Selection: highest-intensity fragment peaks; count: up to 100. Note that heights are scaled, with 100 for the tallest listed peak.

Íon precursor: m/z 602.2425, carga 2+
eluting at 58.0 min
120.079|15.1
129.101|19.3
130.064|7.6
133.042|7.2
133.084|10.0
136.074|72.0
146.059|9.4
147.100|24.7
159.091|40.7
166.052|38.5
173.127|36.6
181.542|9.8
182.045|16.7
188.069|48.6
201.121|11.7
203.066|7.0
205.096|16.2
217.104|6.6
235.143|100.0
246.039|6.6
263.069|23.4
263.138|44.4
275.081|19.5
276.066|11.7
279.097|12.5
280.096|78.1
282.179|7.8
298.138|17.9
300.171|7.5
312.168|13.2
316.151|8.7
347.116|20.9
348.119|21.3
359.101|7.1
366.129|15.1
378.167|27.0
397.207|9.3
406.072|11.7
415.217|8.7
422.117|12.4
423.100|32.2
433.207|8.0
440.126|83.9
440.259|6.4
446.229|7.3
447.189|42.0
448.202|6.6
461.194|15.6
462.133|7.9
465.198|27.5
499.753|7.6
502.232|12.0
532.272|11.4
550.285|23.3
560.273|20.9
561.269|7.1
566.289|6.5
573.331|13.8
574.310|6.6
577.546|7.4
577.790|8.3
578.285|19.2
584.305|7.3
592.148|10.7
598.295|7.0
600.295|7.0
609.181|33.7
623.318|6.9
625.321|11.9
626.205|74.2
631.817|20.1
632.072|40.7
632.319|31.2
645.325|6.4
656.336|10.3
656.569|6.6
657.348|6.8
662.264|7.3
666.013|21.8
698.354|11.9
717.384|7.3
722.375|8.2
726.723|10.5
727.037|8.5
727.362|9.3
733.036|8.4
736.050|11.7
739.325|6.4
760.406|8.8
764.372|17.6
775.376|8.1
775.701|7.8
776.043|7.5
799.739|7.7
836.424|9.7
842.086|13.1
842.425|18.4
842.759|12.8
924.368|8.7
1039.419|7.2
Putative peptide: VYDSIWC[Carbamidomethyl]NM[Oxidation]
Match probability: 0.99
Formula: C52H74N12O17S2
Share of listed intensity explained: 53%
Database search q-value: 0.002
Protein: Mammaglobin-B (SCGB2A1, O75556)
Protein positions: 84-92
Taxon: Homo sapiens
Measured neutral mass: 1202.470 Da
Interpreted peaks: Imm-C(cam) 133.042, Imm-Y 136.074, Imm-W 159.091, y1 166.052, internal-DS 203.066, a2 235.143, y2-NH3 263.069, b2 263.138, internal-C[Carbamidomethyl]N 275.081, internal-YD 279.097, y2 280.096, internal-DSI-H2O 298.138, internal-IW 300.171, internal-DSI 316.151, internal-WC[Carbamidomethyl] 347.116, internal-YDS-H2O 348.119, internal-YDS 366.129, b3 378.167, y3-H2O 422.117, y3-NH3 423.100, y3 440.126, b4-H2O 447.189, b4 465.198, internal-DSIW 502.232, a5 550.285, b5-H2O 560.273, b5 578.285, y4-NH3 609.181, y4 626.205

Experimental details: Sample organism: Homo sapiens. The sample: material: tear fluid; extract: endogenous peptides (10 kDa filtrate). Was there a digestion step? No, the peptides were measured without protease treatment. Tandem mass spectra were obtained on Orbitrap Eclipse by means of HCD fragmentation.